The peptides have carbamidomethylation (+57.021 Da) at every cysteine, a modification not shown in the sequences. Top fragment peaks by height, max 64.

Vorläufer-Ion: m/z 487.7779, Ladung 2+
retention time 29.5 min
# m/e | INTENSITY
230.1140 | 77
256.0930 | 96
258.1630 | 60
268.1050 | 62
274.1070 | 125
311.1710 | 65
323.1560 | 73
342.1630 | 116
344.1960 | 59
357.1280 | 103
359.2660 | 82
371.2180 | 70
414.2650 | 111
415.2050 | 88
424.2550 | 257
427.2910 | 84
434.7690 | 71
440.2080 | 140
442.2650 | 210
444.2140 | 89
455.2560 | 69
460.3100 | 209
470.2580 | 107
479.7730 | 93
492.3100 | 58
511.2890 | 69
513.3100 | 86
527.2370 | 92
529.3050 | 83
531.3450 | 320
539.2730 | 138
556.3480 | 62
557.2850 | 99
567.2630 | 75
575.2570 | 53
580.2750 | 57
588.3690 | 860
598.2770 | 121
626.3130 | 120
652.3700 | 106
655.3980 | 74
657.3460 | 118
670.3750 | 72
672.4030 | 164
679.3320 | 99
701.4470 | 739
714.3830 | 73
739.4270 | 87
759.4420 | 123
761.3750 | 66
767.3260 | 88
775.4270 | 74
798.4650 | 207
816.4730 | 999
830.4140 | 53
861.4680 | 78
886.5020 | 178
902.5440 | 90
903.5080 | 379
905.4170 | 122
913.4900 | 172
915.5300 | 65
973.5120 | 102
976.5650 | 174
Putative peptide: ASDLGATVIK, 99%
PTMs: none
Elemental formula: C42H75N11O15
Theoretical neutral mass: 973.5444 Da
Precursor mass error: -3.2 ppm
Bonds covered: 7 of 9
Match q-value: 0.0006
Neutral mass: 973.541 Da
Order taken from the database: V8-K10
Fragment matches:
mz,ion
230.1140,internal-GAT
256.0930,b3-H2O
274.1070,b3
359.2660,y3
444.2140,b5
460.3100,y4
531.3450,y5
588.3690,y6
598.2770,b7-H2O
701.4470,y7
798.4650,y8-H2O
816.4730,y8
886.5020,y9-NH3
903.5080,y9

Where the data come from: Peptides were generated by digestion with trypsin. Data acquired on timsTOF Pro.